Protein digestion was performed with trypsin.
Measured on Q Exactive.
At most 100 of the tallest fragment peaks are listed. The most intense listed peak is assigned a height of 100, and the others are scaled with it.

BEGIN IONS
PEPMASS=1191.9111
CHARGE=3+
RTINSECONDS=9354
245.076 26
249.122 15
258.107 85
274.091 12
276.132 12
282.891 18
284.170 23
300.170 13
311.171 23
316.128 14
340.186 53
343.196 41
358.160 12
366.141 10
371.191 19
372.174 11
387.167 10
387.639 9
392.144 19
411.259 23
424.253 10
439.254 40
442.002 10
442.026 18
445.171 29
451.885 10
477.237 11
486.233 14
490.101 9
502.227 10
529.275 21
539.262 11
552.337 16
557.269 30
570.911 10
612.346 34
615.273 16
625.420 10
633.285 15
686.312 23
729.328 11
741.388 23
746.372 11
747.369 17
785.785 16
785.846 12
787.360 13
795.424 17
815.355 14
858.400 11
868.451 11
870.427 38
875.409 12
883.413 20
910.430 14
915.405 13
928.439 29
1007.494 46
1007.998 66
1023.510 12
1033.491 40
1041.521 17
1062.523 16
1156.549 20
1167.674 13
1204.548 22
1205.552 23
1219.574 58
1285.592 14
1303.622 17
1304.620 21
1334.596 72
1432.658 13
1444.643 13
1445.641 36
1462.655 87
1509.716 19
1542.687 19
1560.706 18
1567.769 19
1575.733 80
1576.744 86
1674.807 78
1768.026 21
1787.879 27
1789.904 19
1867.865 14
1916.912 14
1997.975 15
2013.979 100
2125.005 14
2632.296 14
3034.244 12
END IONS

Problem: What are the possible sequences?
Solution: AEGLWEELLDEFQPEIVIQDWYEESQLHK
Match confidence: firm
Other possibilities: none

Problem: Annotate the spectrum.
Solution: {"y2": 284.170, "y5": 612.346, "y6": 741.388, "y7": 870.427, "y8": 1033.491, "y9": 1219.574, "y10": 1334.596, "y11": 1462.655, "y12": 1575.733, "y13": 1674.807, "y14": 1787.879, "y16": 2013.979, "y16++": 1007.494, "b3": 258.107, "b4": 371.191, "b5": 557.269, "b6": 686.312, "b7": 815.355, "b8": 928.439, "b9": 1041.521, "b10": 1156.549, "b11": 1285.592, "b12": 1432.658, "b13": 1560.706, "y11-H2O": 1444.643, "y17-NH3": 2125.005, "y17-H2O++": 1062.523, "b5-H2O": 539.262, "b8-H2O": 910.430, "b9-H2O": 1023.510, "a4": 343.196, "a5": 529.275, "a7": 787.360, "int. DE": 245.076, "int. FQ": 276.132, "int. LW": 300.170, "int. WE": 316.128, "int. PEI": 340.186, "int. LDE": 358.160, "int. EEL": 372.174, "int. DEF": 392.144, "int. PEIV": 439.254, "int. WEE": 445.171, "int. EGLW": 486.233, "int. EFQP": 502.227, "int. PEIVI": 552.337, "y16++ isotope": 1007.998, "y12 isotope": 1576.744}

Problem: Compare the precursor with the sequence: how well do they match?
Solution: A theoretical m/z of 1191.9069 puts the error at +3.6 ppm.

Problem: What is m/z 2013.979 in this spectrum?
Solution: Ion y16 is the peak at m/z 2013.979: the last 16 residues (PEIVIQDWYEESQLHK), charge 1+.

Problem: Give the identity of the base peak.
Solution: m/z 2013.979 is y16: the last 16 residues (PEIVIQDWYEESQLHK), charge 1+.

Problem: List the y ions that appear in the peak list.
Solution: y2, y5, y6, y7, y8, y9, y10, y11, y12, y13, y14 and y16.